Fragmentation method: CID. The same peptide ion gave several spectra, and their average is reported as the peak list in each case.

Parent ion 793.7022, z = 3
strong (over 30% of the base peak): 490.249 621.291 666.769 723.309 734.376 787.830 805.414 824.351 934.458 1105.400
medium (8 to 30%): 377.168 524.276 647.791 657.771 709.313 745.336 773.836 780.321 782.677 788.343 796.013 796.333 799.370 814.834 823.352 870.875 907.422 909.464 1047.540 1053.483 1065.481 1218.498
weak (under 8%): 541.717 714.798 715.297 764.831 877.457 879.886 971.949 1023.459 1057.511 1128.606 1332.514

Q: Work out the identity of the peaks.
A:
* 621.291 = y5
* 734.376 = y6
* 805.414 = y7
* 934.458 = y8
* 723.309 = b12^2
* 787.830 = b13^2
* 666.769 = b11^2
* 490.249 = y4
* 1105.400 = b9
* 377.168 = y3
* 788.343 = b13^2+i
* 823.352 = b14^2
* 524.276 = y9^2
* 907.422 = y16^2
* 814.834 = b14-NH3^2
* 657.771 = b11-H2O^2
* 1047.540 = y9
* 1218.498 = b10
* 870.875 = b15-H2O^2
* 715.297 = b12-NH3^2+i
* 714.798 = b12-NH3^2
* 971.949 = y17^2
* 879.886 = b15^2
* 1332.514 = b11

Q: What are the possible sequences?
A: SYWEEHSGELNLEAIMLDSR
Conf.: 99%
Alternatives: nothing close

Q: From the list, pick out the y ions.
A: y3, y4, y5, y6, y7, y8, y9, y16 and y17.

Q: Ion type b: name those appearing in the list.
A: b9, b10, b11, b12, b13, b14 and b15.

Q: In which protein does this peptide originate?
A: Phosphoethanolamine N-methyltransferase 1 (PEAMT1, A0A1D6NER6), residues 25 to 44.

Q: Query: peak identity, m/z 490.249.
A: m/z 490.249 is labelled y4, which refers to the last 4 residues (LDSR), charge 1+.